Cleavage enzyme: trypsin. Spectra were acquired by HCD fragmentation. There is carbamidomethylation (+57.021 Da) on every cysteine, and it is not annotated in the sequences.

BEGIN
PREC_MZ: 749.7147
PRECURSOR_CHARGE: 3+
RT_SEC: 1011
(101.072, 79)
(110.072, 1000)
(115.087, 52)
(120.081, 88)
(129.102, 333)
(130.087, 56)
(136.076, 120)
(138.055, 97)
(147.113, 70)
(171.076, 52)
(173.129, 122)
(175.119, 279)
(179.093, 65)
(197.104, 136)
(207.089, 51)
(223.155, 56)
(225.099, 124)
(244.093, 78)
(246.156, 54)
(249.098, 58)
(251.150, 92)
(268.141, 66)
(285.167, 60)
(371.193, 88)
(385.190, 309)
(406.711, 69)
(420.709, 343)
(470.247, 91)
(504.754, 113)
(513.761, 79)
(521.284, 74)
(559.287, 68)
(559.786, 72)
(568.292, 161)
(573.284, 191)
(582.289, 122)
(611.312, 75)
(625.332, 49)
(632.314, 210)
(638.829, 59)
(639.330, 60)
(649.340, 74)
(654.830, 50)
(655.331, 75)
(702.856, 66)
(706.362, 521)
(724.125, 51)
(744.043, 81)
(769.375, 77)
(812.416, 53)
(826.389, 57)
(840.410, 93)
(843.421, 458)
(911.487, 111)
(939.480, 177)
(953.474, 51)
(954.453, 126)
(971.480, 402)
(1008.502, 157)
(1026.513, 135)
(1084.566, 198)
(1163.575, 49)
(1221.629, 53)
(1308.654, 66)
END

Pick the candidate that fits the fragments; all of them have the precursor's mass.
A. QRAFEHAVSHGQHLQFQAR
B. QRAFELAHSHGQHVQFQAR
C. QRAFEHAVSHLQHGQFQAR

(C)
Matching the b and y ions to the spectrum gives 21 for A, 6 for B and 26 for C.

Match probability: 90%
Alternatives: RQAFEHAVSHLQHGQFQAR (10%)
Fragment assignments, taking the likeliest candidate: y(1)+ +R = 175.119; y(2)+ +A = 246.156; y(4)+ +FQ = 521.284; y(5)+ +Q = 649.340; y(6)+ +G = 706.362; y(7)+ +H = 843.421; y(8)+ +Q = 971.480; y(9)+ +L = 1084.566; y(10)+ +H = 1221.629; y(10)++ = 611.312; y(11)+ +S = 1308.654; y(11)++ = 654.830; b(2)+ +QR = 285.167; b(5)+ +AFE = 632.314; b(6)+ +H = 769.375; b(6)++ = 385.190; b(7)+ +A = 840.410; b(7)++ = 420.709; b(8)+ +V = 939.480; b(8)++ = 470.247; b(9)+ +S = 1026.513; b(9)++ = 513.761; b(10)+ +H = 1163.575; b(10)++ = 582.289; b(11)++ +L = 638.829; b(12)++ +Q = 702.856; y(7)-NH3+ = 826.389; y(8)-NH3+ = 954.453; b(2)-NH3+ = 268.141; b(9)-H2O+ = 1008.502; b(9)-H2O++ = 504.754; b(10)-H2O++ = 573.284; a(1)+ = 101.072; a(7)+ = 812.416; a(8)+ = 911.487; p-NH3+++ = 744.043; SH-CO internal = 197.104; SH-H2O internal = 207.089; HL-CO internal = 223.155; SH internal = 225.099; HL internal = 251.150; imm. H = 110.072; imm. F = 120.081; b(11)++ iso1 = 639.330; y(11)++ iso1 = 655.331